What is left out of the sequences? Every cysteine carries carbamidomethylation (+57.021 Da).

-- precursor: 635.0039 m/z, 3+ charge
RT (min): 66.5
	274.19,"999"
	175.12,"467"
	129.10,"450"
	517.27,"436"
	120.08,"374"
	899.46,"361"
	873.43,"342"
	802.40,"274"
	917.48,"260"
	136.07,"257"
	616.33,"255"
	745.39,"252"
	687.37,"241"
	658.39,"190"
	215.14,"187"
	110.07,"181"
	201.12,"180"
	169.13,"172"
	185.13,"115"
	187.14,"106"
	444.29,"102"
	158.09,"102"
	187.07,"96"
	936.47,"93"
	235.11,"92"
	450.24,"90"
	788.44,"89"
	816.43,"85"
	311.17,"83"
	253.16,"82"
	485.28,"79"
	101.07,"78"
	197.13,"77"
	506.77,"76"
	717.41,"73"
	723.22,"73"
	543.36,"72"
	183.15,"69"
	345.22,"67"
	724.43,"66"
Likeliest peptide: LRQSPYATLADAVGADVR (99%)
PTMs: none
Calculated monoisotopic mass: 1901.9959 Da
Matched intensity: 71%
Protein: Dihydroorotate dehydrogenase (quinone) (pyrD, Q9KXR7)
Residues: 348-365
Organism: Streptomyces coelicolor
Measured neutral mass: 1901.990 Da
Order taken from the database: L1-S4, P5-Y6, G14-D16
Marked peaks:
175.12  y1
274.19  y2
517.27  y5
616.33  y6
687.37  y7
802.40  y8
873.43  y9
485.28  b4
745.39  b6
816.43  b7
917.48  b8
158.09  y1-NH3
253.16  b2-NH3
899.46  b8-H2O
450.24  b8-H2O++
506.77  b9-H2O++
788.44  a7
185.13  internal-LA
187.07  internal-AD
187.14  internal-TL-CO
197.13  internal-TL-H2O
215.14  internal-TL
235.11  internal-YA
101.07  immonium Q
136.07  immonium Y

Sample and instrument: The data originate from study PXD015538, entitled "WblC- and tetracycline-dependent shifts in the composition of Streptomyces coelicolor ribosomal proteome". The origin of the sample is Streptomyces coelicolor A3(2). Experimental condition: strain: A3(2); material: 70S ribosome fraction; genotype: wblC deletion mutant; treatment: tetracycline; dose: 0.25 µg/ml; time: 2 h. Digestion of the proteins employed trypsin. Which instrument and fragmentation? Q Exactive and HCD.